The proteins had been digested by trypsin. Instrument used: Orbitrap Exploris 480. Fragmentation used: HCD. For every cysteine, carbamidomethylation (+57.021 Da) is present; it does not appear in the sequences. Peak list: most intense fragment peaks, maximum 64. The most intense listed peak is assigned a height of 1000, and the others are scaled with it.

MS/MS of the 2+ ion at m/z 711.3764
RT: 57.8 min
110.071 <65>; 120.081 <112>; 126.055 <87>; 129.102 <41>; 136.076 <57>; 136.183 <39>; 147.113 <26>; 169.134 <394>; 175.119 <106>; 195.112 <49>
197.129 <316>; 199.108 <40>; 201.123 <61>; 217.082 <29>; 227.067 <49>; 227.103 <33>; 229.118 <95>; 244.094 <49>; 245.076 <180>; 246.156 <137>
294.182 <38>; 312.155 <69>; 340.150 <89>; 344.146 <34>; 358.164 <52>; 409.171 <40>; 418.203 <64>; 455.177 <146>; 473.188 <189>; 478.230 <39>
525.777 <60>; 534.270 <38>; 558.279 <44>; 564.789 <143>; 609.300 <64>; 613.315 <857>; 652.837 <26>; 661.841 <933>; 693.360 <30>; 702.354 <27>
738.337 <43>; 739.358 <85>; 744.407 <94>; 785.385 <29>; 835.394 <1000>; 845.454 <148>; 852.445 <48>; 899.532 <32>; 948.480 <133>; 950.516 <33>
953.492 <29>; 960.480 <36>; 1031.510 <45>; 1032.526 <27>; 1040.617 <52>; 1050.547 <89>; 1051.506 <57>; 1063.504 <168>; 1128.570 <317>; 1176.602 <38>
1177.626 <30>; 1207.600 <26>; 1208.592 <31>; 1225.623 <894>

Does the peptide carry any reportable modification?
Nope.

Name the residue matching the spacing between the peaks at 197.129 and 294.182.
They sit 97.053 apart, and that matches proline (P) (residue mass 97.053).

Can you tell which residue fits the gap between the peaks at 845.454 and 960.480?
The peaks are 115.026 apart, matching aspartate (D) with residue mass 115.027.

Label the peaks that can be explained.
[(175.119, "y1 +R"), (534.270, "y4 +PFD"), (744.407, "y6 +PL"), (845.454, "y7 +T"), (960.480, "y8 +D"), (1031.510, "y9 +A"), (1128.570, "y10 +P"), (564.789, "y10++"), (1225.623, "y11 +P"), (613.315, "y11++"), (661.841, "y12++ +P"), (197.129, "b2 +VP"), (294.182, "b3 +P"), (1208.592, "y11-NH3"), (652.837, "y12-H2O++"), (169.134, "a2"), (195.112, "int PP"), (199.108, "int TP"), (217.082, "int DT"), (478.230, "int PPPAD"), (120.081, "imm. F")]

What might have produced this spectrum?
VPPPADTPLPFDR
Confidence in the match: 99%
Probable co-eluting peptide: EPFPTIYVDSQK (2+), giving y1 147.113, b2 227.103, y6 739.358, y7 852.445, y8 953.492, y9 1050.547